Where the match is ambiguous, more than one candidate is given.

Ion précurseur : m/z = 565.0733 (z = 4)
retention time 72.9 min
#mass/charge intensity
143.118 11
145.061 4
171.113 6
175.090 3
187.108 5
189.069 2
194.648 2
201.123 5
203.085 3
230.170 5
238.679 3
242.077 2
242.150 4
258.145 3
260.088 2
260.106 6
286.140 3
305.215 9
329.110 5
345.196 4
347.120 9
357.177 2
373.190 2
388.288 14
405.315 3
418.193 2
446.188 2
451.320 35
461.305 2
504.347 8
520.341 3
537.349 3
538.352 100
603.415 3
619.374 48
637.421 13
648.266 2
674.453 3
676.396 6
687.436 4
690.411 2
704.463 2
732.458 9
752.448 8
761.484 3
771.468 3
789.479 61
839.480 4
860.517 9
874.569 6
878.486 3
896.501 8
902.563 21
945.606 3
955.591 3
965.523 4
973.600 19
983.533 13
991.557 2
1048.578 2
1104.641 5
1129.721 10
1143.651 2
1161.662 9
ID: K(tmtpro)ADIGIAMGISGSDVSK(tmtpro) (prob. 98%)
PTMs: a TMTpro tag on K1 and a TMTpro tag on K17 | Theoretical neutral mass: 2256.2645 Da | Mass error: -0.2 ppm | Observed mass: 2256.264 Da | Residues whose order the peaks leave open: K1-A2
Assignments: 451.320 y1 | 538.352 y2 | 637.421 y3 | 752.448 y4 | 839.480 y5 | 896.501 y6 | 983.533 y7 | 504.347 b2 | 619.374 b3 | 732.458 b4 | 789.479 b5 | 902.563 b6 | 973.600 b7 | 1104.641 b8 | 1161.662 b9 | 520.341 y2-18 | 878.486 y6-18 | 965.523 y7-18 | 771.468 b5-18 | 955.591 b7-18 | 1143.651 b9-18 | 405.315 a1 | 704.463 a4 | 761.484 a5 | 874.569 a6 | 945.606 a7 | 143.118 int IG-28 | 145.061 int SG | 171.113 int IG | 175.090 int AM-28 | 187.108 int VS | 189.069 int MG | 201.123 int IS | 203.085 int AM | 242.077 int GSD-18 | 242.150 int GIA | 258.145 int GIS | 260.088 int GSD | 260.106 int AMG | 286.140 int DIG | 347.120 int SGSD | 357.177 int ADIG | 373.190 int GIAM | 305.215 intact tag

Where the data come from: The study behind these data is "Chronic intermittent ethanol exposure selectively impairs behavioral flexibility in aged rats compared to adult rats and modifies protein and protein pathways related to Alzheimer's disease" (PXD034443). Taxonomy: Rattus norvegicus. Conditions of this sample: material: hippocampus; time: young adult (8 weeks old at start); tmt mix: ethanol gavage and water gavage rats; fraction: 4. enzyme=trypsin. Acquisition instrument: Q Exactive HF.